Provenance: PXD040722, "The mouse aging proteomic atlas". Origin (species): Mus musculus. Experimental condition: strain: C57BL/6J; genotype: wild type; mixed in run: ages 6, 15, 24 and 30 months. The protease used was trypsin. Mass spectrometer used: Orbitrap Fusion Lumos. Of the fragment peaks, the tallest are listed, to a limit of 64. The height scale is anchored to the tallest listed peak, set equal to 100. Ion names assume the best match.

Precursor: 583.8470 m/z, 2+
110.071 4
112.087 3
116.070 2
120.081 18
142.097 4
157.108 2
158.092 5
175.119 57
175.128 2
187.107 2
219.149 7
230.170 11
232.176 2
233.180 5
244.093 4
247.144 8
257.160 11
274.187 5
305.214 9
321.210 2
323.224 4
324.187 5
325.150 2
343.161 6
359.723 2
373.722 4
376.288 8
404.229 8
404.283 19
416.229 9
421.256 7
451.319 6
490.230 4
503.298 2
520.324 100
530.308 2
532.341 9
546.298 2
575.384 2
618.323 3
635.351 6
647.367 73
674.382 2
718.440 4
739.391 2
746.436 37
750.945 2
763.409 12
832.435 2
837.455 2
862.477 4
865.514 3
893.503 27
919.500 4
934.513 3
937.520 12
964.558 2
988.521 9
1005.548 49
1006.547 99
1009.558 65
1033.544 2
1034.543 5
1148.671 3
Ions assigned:
immonium R-NH3	112.087
immonium F	120.081
y1-H2O	157.108
y1-NH3	158.092
y1	175.119
int. VF-CO	219.149
int. QD	244.093
int. VF	247.144
y2-NH3	257.160
y2	274.187
tag ion	305.214
int. QDV	343.161
a1	376.288
y3-NH3	404.229
b1	404.283
y3	421.256
int. QDVF	490.230
y4-NH3	503.298
y4	520.324
b2	532.341
y5-NH3	618.323
y5	635.351
b3	647.367
a4	718.440
b4	746.436
y6	763.409
a5	865.514
b5	893.503
Putative IDs:
- (+304.21)-VQDVFVR (confidence 99%)
Mass error: +1.2 ppm
Explained intensity: 58%
Cleavages seen: 6 of 6
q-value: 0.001
Species: Mus musculus
Measured neutral mass: 1165.679 Da